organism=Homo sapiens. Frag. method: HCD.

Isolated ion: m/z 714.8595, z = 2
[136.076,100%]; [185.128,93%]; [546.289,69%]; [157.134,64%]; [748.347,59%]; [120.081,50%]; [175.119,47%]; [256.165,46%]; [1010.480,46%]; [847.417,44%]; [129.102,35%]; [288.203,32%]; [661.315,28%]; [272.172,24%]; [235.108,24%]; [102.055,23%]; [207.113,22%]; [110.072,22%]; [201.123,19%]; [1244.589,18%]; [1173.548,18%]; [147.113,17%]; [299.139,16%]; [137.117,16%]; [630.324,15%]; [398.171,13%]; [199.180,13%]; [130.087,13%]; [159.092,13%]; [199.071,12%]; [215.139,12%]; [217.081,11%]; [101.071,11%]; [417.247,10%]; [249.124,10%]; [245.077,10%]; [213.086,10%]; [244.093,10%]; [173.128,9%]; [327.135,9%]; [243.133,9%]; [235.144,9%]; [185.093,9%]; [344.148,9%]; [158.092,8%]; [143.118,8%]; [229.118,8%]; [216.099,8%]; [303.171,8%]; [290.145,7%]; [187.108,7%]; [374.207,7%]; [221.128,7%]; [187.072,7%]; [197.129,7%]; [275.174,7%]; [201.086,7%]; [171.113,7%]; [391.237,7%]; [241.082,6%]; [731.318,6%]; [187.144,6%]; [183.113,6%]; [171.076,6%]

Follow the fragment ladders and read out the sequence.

At charge 2+, a precursor m/z of 714.8595 gives a neutral mass of 1427.704 Da.

y ladder, starting at 19.018 for water plus a proton, read from the C-terminus:
y1 175.119: +156.101 = R
y2 288.203: +113.084 = L/I
y3 417.247: +129.044 = E
y4 546.289: +129.042 = E
y5 661.315: +115.026 = maybe D
y6 748.347: +87.032 = S
y7 847.417: +99.070 = V
y8 1010.480: +163.063 = Y
y9 1173.548: +163.068 = Y
y10 1244.589: +71.041 = A
Gap from the last y ion to MH+: 184.12 = possibly A + L/I

Here is the b series, read from the N-terminus and starting from a proton (1.007):
b2 185.128: +184.121 = possibly A + L/I
b3 256.165: +71.037 = A

So far the sequence reads [184.121 Da]AYYVS[115.026 Da]EELR, with masses in place of the unread parts. L stands for leucine or isoleucine, which have the same mass.

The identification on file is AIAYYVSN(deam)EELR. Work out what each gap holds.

184.121: AI, 184.121 by calculation
115.026: N(deam), 115.027 by calculation
Total: 1427.693 Da calculated, 1427.704 Da from the precursor.

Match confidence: confident, 99%
Labelled peaks: imm(E) at 102.055, imm(Y) at 136.076, a2+ at 157.134, y1-NH3+ at 158.092, y1+ at 175.119, b2+ at 185.128, internal VS at 187.108, internal AY-CO at 207.113, internal EL-CO at 215.139, internal N(deam)E-CO at 217.081, internal AY at 235.108, internal EL at 243.133, internal N(deam)E at 245.077, b3+ at 256.165, y2+ at 288.203, internal YY-CO at 299.139, internal YY at 327.135, internal AYY at 398.171, y3+ at 417.247, y4+ at 546.289, y5+ at 661.315, y6-NH3+ at 731.318, y6+ at 748.347, y7+ at 847.417, y8+ at 1010.480, y9+ at 1173.548, y10+ at 1244.589